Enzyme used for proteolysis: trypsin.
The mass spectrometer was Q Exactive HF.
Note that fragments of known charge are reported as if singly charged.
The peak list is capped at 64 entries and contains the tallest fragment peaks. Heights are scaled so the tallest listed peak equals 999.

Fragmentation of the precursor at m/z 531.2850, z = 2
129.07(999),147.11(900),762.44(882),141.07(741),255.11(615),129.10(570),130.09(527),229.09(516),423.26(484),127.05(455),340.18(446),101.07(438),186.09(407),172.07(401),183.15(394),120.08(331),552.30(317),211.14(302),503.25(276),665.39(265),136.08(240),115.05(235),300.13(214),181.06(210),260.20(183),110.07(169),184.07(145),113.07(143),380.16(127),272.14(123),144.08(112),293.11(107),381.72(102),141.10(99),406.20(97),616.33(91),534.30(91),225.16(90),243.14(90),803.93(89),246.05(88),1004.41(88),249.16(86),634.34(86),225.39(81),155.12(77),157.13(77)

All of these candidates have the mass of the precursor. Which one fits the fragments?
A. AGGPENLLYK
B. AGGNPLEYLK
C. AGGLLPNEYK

Choice B, AGGNPLEYLK.

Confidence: 99%
Labelled peaks:
129.07 b2
147.11 y1
762.44 y6
129.10 y1-H2O
130.09 y1-NH3
229.09 int(GGN)
423.26 y3
340.18 int(PLE)
101.07 a2
186.09 b3
172.07 int(GN)
183.15 int(PL-CO)
552.30 y4
211.14 int(PL)
503.25 int(PLEY)
665.39 y5
136.08 imm(Y)
115.05 int(GG)
300.13 b4
260.20 y2
380.16 b5-NH3
272.14 a4
144.08 int(GN-CO)
293.11 int(EY)
381.72 y6(2+)
406.20 int(LEY)
534.30 y4-H2O